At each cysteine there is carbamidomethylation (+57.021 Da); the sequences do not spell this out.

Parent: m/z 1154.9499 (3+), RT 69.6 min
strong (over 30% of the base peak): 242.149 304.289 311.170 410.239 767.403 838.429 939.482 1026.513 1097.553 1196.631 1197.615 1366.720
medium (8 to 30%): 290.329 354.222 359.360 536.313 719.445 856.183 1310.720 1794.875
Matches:
- IQSVPLVIGQFMELINANEGIVASTAGSSYVVR - 90%
Mods: none; Molecular formula: C154H252N40O48S; Monoisotopic mass: 3461.8228 Da; Intensity explained: 80%; Bond coverage: 10 of 32; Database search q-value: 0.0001; Source protein: Putative 26S proteasome regulatory subunit 6b (TGGT1_229950, A0A125YVJ5); Location: 72-104
Assignments:
b2	242.15
b3-H2O	311.17
b4-H2O	410.24
y4	536.31
b7-H2O	719.45
y7	767.40
y8	838.43
y9	939.48
y10	1026.51
y11	1097.55
y12	1196.63
y14	1366.72
y18	1794.88

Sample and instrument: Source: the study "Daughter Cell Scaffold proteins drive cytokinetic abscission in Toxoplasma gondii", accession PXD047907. Sample organism: Toxoplasma gondii GT1. The study characterises Daughter Cell Scaffold proteins (DCS1, DCS2, PP2A-B2/DCS3) needed for cytokinetic abscission in Toxoplasma gondii tachyzoites. HA-tagged auxin-degradable strains and the parental Tir1 strain were used in anti-HA co-immunoprecipitations, with input and bound fractions analysed by mass spectrometry to find interacting partners. Digestion: trypsin. Data acquired on Q Exactive.